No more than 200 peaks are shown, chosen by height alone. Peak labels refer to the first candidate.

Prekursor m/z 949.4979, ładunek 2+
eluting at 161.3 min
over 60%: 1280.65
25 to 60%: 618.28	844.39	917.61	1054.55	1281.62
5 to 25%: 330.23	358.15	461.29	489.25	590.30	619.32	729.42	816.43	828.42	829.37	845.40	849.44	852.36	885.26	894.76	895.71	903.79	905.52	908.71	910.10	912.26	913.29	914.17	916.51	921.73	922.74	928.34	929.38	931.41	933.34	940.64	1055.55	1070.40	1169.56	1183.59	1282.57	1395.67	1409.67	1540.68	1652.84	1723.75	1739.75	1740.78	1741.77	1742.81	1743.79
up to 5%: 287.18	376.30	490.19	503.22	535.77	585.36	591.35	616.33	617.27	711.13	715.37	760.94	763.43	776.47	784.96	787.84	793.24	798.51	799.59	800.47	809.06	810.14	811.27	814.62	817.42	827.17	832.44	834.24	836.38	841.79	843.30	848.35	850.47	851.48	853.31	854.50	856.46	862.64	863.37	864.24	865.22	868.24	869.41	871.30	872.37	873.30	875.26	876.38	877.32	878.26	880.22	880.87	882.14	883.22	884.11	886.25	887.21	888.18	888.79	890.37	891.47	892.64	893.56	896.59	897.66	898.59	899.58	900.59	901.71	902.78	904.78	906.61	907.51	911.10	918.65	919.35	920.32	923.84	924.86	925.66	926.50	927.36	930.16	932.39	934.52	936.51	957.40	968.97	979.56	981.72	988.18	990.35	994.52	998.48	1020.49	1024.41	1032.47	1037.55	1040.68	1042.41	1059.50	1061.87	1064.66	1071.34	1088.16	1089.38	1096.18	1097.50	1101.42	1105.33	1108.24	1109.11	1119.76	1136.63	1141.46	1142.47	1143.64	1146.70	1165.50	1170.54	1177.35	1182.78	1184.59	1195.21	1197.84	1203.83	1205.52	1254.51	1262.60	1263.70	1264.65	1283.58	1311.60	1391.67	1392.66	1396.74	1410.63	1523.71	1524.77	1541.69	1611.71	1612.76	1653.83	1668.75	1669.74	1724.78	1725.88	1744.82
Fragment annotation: 503.22 = y4; 616.33 = y5 +L; 729.42 = y6 +L; 828.42 = y7 +V; 1054.55 = y9 +PE; 1183.59 = y10 +E; 1280.65 = y11 +P; 1409.67 = y12 +E; 1540.68 = y13 +M; 1611.71 = y14 +A; 287.18 = b1 +[TMT6plex]-G; 358.15 = b2 +A; 489.25 = b3 +M; 618.28 = b4 +E; 715.37 = b5 +P; 844.39 = b6 +E; 1070.40 = b8 +PE; 1169.56 = b9 +V; 1395.67 = b11 +LL; 1652.84 = b13 +QE; 1723.75 = b14 +A; 1391.67 = y12-H2O; 1264.65 = b10-H2O; 330.23 = a2; 461.29 = a3; 590.30 = a4; 816.43 = a6; 490.19 = b3 M+1; 619.32 = b4 M+1; 829.37 = y7 M+1; 845.40 = b6 M+1; 1055.55 = y9 M+1; 1071.34 = b8 M+1; 1170.54 = b9 M+1; 1184.59 = y10 M+1; 1281.62 = y11 M+1; 1396.74 = b11 M+1; 1410.63 = y12 M+1; 1541.69 = y13 M+1; 1612.76 = y14 M+1; 1653.83 = b13 M+1; 1724.78 = b14 M+1
Putative IDs:
#1 [TMT6plex]-GAMEPEPEVLLQEAR: almost certain
Mods: a TMT 6/10/11-plex tag on the N-terminus
Error: -0.3 ppm
Protein match: Cytokine receptor-like factor 3 (Crlf3, Q9Z2L7)
Protein positions: 3-17
Organism: Mus musculus
Measured neutral mass: 1896.981 Da

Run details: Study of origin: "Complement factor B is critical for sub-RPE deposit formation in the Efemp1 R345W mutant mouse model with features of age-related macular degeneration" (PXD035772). Source organism: Mus musculus. Proteolysis: trypsin. Instrument = Orbitrap Fusion Lumos; fragmentation = CID. Fragment masses are of low resolution, good to about 0.5 m/z.